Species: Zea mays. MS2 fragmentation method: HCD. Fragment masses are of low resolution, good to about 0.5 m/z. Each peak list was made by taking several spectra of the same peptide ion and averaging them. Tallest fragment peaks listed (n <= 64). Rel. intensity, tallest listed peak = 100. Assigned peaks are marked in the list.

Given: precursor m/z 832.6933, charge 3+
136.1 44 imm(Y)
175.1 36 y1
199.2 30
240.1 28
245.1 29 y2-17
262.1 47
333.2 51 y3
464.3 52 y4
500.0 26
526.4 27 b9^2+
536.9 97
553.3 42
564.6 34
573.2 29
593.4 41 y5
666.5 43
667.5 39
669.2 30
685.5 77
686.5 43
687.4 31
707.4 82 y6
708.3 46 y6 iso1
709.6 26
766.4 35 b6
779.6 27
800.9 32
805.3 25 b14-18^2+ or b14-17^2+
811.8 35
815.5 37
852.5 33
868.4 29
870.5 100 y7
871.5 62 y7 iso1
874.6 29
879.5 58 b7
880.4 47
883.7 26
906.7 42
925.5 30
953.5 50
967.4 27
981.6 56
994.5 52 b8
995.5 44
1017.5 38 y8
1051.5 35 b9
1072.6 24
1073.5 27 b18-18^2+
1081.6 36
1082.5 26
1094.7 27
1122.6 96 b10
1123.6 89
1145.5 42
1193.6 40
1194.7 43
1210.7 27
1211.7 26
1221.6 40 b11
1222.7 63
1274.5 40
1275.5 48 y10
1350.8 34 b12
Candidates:
  EYRDTTLN[Deamidated]GAVEQ[Deamidated]M[Oxidation]YNEMASR 75%
  EYRDTTLN[Deamidated]GAVEQM[Oxidation]YN[Deamidated]EMASR 20%